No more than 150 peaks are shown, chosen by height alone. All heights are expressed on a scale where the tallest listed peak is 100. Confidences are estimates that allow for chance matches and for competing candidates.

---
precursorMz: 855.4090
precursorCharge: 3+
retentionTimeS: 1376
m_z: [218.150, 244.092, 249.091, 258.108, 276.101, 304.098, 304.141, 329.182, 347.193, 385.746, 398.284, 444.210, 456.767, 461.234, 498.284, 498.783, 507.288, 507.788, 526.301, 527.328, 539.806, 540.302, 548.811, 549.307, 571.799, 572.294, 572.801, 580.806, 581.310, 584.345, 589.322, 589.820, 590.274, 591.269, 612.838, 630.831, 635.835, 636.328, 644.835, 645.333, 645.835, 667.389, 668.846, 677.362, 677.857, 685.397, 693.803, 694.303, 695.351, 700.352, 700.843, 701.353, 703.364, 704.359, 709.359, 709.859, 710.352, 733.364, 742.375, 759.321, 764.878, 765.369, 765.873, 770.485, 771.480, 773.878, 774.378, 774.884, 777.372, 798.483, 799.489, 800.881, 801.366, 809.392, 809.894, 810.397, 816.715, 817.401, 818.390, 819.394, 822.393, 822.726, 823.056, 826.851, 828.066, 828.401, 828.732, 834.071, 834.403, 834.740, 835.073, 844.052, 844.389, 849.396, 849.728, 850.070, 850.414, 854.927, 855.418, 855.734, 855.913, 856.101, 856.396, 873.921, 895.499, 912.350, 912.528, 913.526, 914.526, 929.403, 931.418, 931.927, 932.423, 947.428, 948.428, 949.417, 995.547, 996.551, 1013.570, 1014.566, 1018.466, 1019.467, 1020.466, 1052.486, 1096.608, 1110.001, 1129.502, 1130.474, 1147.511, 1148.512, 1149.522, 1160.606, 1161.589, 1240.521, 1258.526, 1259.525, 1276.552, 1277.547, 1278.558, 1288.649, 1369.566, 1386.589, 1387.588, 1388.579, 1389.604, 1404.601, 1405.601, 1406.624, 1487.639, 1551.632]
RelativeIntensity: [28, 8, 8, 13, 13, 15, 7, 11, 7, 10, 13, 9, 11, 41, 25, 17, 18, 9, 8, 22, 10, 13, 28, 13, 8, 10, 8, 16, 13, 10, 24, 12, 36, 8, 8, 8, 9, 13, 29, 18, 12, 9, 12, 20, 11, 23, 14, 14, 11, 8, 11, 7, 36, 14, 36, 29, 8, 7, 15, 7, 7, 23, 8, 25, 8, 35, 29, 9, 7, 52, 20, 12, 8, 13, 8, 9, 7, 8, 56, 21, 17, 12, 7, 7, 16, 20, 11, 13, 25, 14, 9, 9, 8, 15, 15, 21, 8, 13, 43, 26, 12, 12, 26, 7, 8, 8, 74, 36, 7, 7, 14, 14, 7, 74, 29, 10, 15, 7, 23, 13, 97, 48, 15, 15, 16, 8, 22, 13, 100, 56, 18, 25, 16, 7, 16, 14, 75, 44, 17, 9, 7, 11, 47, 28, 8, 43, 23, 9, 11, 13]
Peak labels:
- y2 +AK, 218.150
- y3 +E, 347.193
- y4 +N, 461.234
- y5 +E, 590.274
- y6 +L, 703.364
- y7 +D, 818.390
- y8 +E, 947.428
- y9 +A, 1018.466
- y10 +E, 1147.511
- y11 +E, 1276.552
- y12 +Q, 1404.601
- y13 +M[Oxidation], 1551.632
- y14++ +T, 826.851
- b3 +RKL, 398.284
- b4 +E, 527.328
- b5 +G, 584.345
- b6 +T, 685.397
- b7 +I, 798.483
- b8 +N, 912.528
- b8++, 456.767
- b9 +T, 1013.570
- b9++, 507.288
- b10 +M[Oxidation], 1160.606
- b10++, 580.806
- b11 +Q, 1288.649
- b11++, 644.835
- b12++ +E, 709.359
- b13++ +E, 773.878
- b14++ +A, 809.392
- b15++ +E, 873.921
- b16++ +D, 931.418
- b18++ +LE, 1052.486
- y3-H2O, 329.182
- y4-NH3, 444.210
- y7-NH3, 801.366
- y8-H2O, 929.403
- y10-H2O, 1129.502
- y10-NH3, 1130.474
- y11-H2O, 1258.526
- y12-H2O, 1386.589
- y12-NH3, 1387.588
- y12-H2O++, 693.803
- y12-NH3++, 694.303
- y13-CH4SO, 1487.639
- b6-H2O, 667.389
- b8-NH3, 895.499
- b9-H2O, 995.547
- b9-H2O++, 498.284
- b10-CH4SO, 1096.608
- b10-H2O++, 571.799
- b10-NH3++, 572.294
- b11-H2O++, 635.835
- b11-NH3++, 636.328
- b12-H2O++, 700.352
- b12-NH3++, 700.843
- b13-H2O++, 764.878
- b13-NH3++, 765.369
- b14-NH3++, 800.881
- a7, 770.485
- parent-CH4SO+++, 834.071
- parent-H2O+++, 849.396
- internal-EN, 244.092
- internal-TM[Oxidation], 249.091
- internal-QE, 258.108
- internal-M[Oxidation]Q, 276.101
- b9-H2O++ M+1, 498.783
- b9++ M+1, 507.788
- b10-NH3++ M+1, 572.801
- b10++ M+1, 581.310
- b11++ M+1, 645.333
- b11++ M+2, 645.835
- b12++ M+1, 709.859
- b13-NH3++ M+1, 765.873
- b13++ M+1, 774.378
- b13++ M+2, 774.884
- b7 M+1, 799.489
- b14++ M+1, 809.894
- b14++ M+2, 810.397
- y7 M+1, 819.394
- parent-CH4SO+++ M+1, 834.403
- parent-CH4SO+++ M+2, 834.740
- parent-CH4SO+++ M+3, 835.073
- parent-H2O+++ M+1, 849.728
- b8 M+1, 913.526
- b8 M+2, 914.526
- b16++ M+1, 931.927
- b16++ M+2, 932.423
- y8 M+1, 948.428
- b9-H2O M+1, 996.551
- b9 M+1, 1014.566
- y9 M+1, 1019.467
- y9 M+2, 1020.466
- y10 M+1, 1148.512
- y10 M+2, 1149.522
- y11-H2O M+1, 1259.525
- y11 M+1, 1277.547
- y11 M+2, 1278.558
- y12 M+1, 1405.601
First choice: RKLEGTINTM[Oxidation]QEEAEDLENEAK
Posterior probability: 99%
Intensity explained: 76%
Backbone bonds with an ion: 18 of 21
Source protein: Myosin motor domain-containing protein (pdam_00004233, A0A3M6UH47)
Measured neutral mass: 2563.205 Da
Residues whose order the peaks leave open: R1-L3, A21-K22

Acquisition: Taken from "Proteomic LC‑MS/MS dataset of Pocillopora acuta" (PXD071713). This sample is of Pocillopora acuta origin. Experimental condition: material: whole larvae (pool of 10); time: stage 4 settler. Proteins were subjected to digestion with trypsin. Peptides were fragmented with HCD and the spectra were recorded on Q Exactive HF.